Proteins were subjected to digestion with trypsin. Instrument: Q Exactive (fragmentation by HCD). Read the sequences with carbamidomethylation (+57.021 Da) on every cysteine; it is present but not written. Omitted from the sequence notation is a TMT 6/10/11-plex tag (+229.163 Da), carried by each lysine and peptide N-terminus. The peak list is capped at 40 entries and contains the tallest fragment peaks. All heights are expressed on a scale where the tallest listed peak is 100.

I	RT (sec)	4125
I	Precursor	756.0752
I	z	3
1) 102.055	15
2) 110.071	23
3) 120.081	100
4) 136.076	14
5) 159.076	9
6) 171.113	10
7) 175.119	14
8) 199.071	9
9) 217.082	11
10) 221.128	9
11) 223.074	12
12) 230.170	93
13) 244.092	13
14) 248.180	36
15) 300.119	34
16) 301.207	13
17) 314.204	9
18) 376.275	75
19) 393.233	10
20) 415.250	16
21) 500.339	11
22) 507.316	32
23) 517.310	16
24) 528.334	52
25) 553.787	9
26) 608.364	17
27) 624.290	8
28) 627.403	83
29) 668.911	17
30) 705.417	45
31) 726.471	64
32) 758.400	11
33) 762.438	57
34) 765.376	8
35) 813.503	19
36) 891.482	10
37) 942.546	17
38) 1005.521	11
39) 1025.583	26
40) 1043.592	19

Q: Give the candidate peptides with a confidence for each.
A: ANLVVSETFANEGPTMK - firm, 99%

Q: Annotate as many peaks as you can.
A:
immonium E: 102.06
immonium F: 120.08
internal-SE-H2O: 199.07
internal-SE: 217.08
intact tag: 230.17
internal-NE: 244.09
b1: 301.21
y1: 376.28
b2: 415.25
a3: 500.34
y2: 507.32
b3: 528.33
y3: 608.36
b4: 627.40
y4: 705.42
b5: 726.47
y5: 762.44
b6: 813.50
y6: 891.48
b7: 942.55
y7: 1005.52
b8-H2O: 1025.58
b8: 1043.59

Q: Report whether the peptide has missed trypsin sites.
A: There are none.

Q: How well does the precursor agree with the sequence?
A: The m/z should be 756.0766 in theory, so the error is -1.9 ppm.